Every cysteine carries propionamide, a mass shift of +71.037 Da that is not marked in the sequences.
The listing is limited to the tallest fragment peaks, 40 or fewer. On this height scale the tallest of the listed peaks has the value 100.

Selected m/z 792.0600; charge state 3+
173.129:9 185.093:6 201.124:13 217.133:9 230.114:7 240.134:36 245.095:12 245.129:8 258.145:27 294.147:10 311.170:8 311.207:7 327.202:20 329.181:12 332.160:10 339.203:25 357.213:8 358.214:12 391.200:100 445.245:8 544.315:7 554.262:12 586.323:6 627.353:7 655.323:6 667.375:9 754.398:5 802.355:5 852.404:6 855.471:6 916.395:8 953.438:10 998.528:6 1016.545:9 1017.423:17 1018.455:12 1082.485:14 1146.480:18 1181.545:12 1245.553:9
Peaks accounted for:
294.15 y2
391.20 y3
554.26 y4
655.32 y5
802.36 y6
916.40 y7
1017.42 y8
1146.48 y9
1245.55 y10
258.15 b3
357.21 b4
586.32 b6
1016.55 b10
327.20 y3-CH4SO
953.44 y8-CH4SO
1082.49 y9-CH4SO
1181.55 y10-CH4SO
240.13 b3-H2O
339.20 b4-H2O
667.38 b7-H2O
754.40 b8-H2O
998.53 b10-H2O
173.13 internal VT-CO
185.09 internal SP
201.12 internal VT
217.13 internal PF-CO
230.11 internal QT
245.10 internal PM(+15.99)
245.13 internal PF
311.17 internal TVQ-H2O
329.18 internal TVQ
332.16 internal SPF
358.21 internal PFL
445.25 internal SPFL
Likeliest peptide: GVTVQTVSPFLVETNM(+15.99)TYPM(+15.99)K
Probability correct: 0.99
Monoisotopic mass: 2373.1596 Da
Precursor mass error: -0.6 ppm
Matched intensity: 92%
Stretches of unproven order: G1-T3, Q5-T6, V7-F10, M20-K21

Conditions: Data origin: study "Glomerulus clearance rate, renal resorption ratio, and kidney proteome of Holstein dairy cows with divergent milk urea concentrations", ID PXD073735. Source species: Bos taurus. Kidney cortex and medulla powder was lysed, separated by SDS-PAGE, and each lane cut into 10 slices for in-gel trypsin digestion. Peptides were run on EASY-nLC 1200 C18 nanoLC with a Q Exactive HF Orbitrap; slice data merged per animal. Experimental condition: strain: German Holstein; material: kidney cortex and medulla; medium: total mixed ration, 15% crude protein. Digestion: trypsin. Tandem mass spectra were obtained on Q Exactive HF.